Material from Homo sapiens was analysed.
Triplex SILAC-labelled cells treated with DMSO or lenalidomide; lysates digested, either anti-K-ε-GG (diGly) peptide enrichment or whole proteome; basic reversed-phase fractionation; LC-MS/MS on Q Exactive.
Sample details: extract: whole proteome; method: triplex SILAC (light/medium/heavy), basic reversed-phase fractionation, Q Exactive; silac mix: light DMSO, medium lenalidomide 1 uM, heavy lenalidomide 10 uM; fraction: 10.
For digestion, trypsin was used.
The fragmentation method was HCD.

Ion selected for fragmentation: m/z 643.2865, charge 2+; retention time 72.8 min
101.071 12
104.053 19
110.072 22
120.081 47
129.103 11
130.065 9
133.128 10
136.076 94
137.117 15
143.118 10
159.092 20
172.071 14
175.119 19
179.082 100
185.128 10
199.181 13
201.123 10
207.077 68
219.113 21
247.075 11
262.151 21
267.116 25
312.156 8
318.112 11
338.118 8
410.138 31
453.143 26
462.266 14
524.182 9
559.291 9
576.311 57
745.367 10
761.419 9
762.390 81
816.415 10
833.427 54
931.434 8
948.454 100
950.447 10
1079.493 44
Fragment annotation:
y1: 175.119
y2: 262.151
y4: 462.266
y5: 576.311
y6: 762.390
y7: 833.427
y8: 948.454
y9: 1079.493
b1: 207.077
b2: 338.118
b3: 453.143
b4: 524.182
y6-NH3: 745.367
y8-NH3: 931.434
a1: 179.082
int. TV: 201.123
int. MD: 247.075
int. MDA: 318.112
imm. M: 104.053
imm. Y: 136.076
imm. W: 159.092
Hits:
1. (carb)-YMDAWNTVSR - 99%
PTMs: carbamylation on the N-terminus | Monoisotopic mass: 1284.5557 Da | Precursor error: +2.1 ppm | Matched intensity: 73% | Organism: Homo sapiens | Order not fixed by the main ion series: T7-V8